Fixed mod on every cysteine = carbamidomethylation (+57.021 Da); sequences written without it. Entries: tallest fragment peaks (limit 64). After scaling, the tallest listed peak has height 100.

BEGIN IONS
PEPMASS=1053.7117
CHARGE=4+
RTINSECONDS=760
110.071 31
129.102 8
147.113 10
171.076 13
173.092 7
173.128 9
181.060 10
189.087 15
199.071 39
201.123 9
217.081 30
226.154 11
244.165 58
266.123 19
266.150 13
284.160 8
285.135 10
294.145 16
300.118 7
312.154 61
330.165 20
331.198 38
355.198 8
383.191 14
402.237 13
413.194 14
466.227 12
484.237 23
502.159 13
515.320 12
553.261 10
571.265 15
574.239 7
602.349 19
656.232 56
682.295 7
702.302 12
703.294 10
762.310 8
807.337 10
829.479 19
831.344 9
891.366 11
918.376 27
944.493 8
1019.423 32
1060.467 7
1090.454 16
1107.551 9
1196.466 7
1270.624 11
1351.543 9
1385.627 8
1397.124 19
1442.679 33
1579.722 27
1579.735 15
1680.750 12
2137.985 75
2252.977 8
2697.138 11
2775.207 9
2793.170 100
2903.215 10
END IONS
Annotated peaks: imm. H 110.07 | y(1)-H2O 129.10 | y(1) 147.11 | int AT 173.09 | int SL-CO 173.13 | a(2) 189.09 | b(2)-H2O 199.07 | int SL 201.12 | b(2) 217.08 | y(2)-H2O 226.15 | y(2) 244.17 | int HQ 266.12 | int FH 285.14 | int DPS 300.12 | b(3)-H2O 312.15 | b(3) 330.17 | y(3) 331.20 | b(4)-H2O 383.19 | y(4) 402.24 | int FHQ 413.19 | b(5)-H2O 484.24 | int PCED 502.16 | y(5) 515.32 | b(6)-H2O 571.27 | y(6) 602.35 | int PGPCED 656.23 | y(8) 829.48 | b(8)-H2O 831.34 | b(9)-H2O 918.38 | y(9) 944.49 | y(10) 1107.55 | y(11) 1270.62 | y(25) 2+ 1397.12 | y(13) 1442.68 | y(14) 1579.74 | y(19) 2137.99 | y(20) 2252.98 | y(25)-H2O 2775.21 | y(25) 2793.17 | y(26)-H2O 2903.22
Hits:
1. ESLATSEMSAFHQPGPCEDPSCLTHGDYYDNLSLASPK | probable, 90%
Theoretical neutral mass: 4210.8194 Da
Mass error: -0.4 ppm
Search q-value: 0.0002
Order not fixed by the main ion series: E1-S2, A4-Q13, P14-E18, P20-T24, G26-D27, N31-L32

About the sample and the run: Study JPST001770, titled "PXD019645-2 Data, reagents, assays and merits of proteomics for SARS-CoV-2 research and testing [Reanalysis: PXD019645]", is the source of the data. The peptides come from proteins digested with trypsin. MS used: Orbitrap Fusion Lumos.